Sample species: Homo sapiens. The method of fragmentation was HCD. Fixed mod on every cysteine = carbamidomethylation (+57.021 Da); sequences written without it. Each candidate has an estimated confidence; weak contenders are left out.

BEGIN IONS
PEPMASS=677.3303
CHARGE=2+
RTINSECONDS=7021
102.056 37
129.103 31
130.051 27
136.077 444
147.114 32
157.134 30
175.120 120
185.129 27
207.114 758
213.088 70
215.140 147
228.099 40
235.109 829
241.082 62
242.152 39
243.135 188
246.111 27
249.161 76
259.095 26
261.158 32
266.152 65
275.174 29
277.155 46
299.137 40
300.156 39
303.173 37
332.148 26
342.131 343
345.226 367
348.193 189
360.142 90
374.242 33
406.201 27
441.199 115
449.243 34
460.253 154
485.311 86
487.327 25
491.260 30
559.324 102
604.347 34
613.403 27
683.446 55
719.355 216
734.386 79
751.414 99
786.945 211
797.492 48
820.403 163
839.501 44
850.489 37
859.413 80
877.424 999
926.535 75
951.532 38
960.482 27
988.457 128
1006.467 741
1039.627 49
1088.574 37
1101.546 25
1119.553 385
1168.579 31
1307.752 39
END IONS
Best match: AYLEGTCVDGLR (firm, 99%)
Precursor error: +4.9 ppm | Intensity explained: 73% | Observed mass: 1352.646 Da | Order taken from the database: A1-Y2, G10-L11
Peak labels: 102.056 [imm. E], 136.077 [imm. Y], 175.120 [y1], 207.114 [a2], 215.140 [int LE-CO], 235.109 [b2], 243.135 [int LE], 249.161 [int YL-CO], 277.155 [int YL], 300.156 [int LEG], 345.226 [y3], 348.193 [b3], 406.201 [int YLE], 460.253 [y4], 559.324 [y5], 719.355 [y6], 820.403 [y7], 859.413 [y8-H2O], 877.424 [y8], 988.457 [y9-H2O], 1006.467 [y9], 1101.546 [y10-H2O], 1119.553 [y10]